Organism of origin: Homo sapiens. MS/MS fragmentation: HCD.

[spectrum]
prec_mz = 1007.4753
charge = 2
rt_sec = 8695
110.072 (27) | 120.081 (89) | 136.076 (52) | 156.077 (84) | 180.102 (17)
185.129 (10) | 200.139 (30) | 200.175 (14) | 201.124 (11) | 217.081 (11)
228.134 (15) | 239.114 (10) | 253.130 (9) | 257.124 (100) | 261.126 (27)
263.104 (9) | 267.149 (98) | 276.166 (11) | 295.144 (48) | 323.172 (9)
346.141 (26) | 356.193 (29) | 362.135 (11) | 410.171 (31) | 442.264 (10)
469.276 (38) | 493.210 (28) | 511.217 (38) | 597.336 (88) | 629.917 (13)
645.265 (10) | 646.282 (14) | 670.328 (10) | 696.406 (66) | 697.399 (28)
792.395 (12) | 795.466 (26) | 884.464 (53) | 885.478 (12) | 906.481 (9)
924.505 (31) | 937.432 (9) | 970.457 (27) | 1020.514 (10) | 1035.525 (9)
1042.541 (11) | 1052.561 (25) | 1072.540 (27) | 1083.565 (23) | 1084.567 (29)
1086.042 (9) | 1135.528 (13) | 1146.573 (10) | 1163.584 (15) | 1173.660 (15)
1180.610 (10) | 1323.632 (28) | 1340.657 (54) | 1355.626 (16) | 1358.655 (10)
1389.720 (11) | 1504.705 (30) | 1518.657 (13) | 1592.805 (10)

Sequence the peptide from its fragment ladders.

The 2+ precursor at m/z 1007.4753 corresponds to a neutral mass of 2012.936 Da.

With water plus a proton (19.018) as the starting point, the y ladder from the C-terminus reads:
y1 156.077: +137.059 = H
y2 257.124: +101.047 = T
y3 356.193: +99.069 = V
y4 469.276: +113.083 = L/I
y ion 597.336: +128.060 = possibly Q, or A + G (order not shown)
y ion 696.406: +99.070 = V
y ion 795.466: +99.060 = V
y ion 924.505: +129.039 = E
y ion 1052.561: +128.056 = Q
y ion 1340.657: +288.096 = possibly C(+57.02) + Q (order not shown)
Last y -> MH+ (whole peptide): 673.29 = an open gap

b ions in order from the N-terminus, measured from a proton (1.007):
b2 295.144: +294.137 = a gap consistent with F + F
b3 410.171: +115.027 = D
b4 511.217: +101.046 = T

Between the cleavages of b 511.217 and y 1340.657, by the precursor mass: 163.08 = Y

Together the steps give (294.137 Da)DTY(288.096 Da)QEVV(128.060 Da)LVTH, with each open stretch written as its mass. L = Leu or Ile.

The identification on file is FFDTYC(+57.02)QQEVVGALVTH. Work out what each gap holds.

The gap of 294.137 is FF, calculated 294.137.
The gap of 288.096 is C(+57.02)Q, calculated 288.089.
The gap of 128.060 is GA, calculated 128.059.
Whole peptide: calculated 2012.930 Da, measured 2012.936.

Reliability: firm, 99%
Fragment annotation: 110.072 = Imm-H, 120.081 = Imm-F, 136.076 = Imm-Y, 156.077 = y(1), 185.129 = AL internal, 201.124 = VT internal, 217.081 = DT internal, 228.134 = VGA internal, 239.114 = y(2)-H2O, 257.124 = y(2), 263.104 = FD internal, 267.149 = a(2), 295.144 = b(2), 356.193 = y(3), 410.171 = b(3), 469.276 = y(4), 493.210 = b(4)-H2O, 511.217 = b(4), 597.336 = y(6), 696.406 = y(7), 795.466 = y(8), 924.505 = y(9), 1052.561 = y(10), 1323.632 = y(12)-NH3, 1340.657 = y(12)